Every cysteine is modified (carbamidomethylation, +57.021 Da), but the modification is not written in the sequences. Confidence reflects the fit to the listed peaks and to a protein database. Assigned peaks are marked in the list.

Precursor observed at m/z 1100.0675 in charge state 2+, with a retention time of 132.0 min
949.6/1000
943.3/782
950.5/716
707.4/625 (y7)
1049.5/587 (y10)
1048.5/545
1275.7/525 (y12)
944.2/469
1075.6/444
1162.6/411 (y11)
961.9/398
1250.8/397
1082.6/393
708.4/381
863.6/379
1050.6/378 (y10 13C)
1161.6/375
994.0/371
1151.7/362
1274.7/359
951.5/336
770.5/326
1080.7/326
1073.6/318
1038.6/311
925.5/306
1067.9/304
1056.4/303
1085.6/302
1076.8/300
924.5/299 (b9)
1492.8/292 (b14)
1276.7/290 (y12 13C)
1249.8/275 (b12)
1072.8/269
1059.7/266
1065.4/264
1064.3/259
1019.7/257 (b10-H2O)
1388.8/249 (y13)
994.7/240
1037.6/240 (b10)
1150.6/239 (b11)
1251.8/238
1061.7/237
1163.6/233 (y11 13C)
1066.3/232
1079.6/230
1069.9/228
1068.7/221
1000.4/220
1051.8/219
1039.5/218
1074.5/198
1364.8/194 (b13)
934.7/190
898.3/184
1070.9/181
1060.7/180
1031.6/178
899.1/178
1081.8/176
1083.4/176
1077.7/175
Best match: LAVDDPEAILLVN(+0.98)QPGSDGFK
Confidence in the match: 80%
Also possible: LAVDDPEAILLVNQ(+0.98)PGSDGFK 5%
Too few site-determining ions to place the modification firmly.
Source protein: FRAS1-related extracellular matrix protein 2 (FREM2, Q5SZK8)
Protein positions: 2974-2994
Organism: Homo sapiens
Observed mass: 2198.120 Da

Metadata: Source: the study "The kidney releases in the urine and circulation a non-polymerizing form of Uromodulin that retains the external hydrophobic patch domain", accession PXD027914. Sample organism: Homo sapiens. Conditions of this sample: method: Orbitrap Fusion Lumos, trypsin digest, CID. Cleaved with trypsin. The method of fragmentation was CID. Fragment m/z values are accurate only to about 0.5.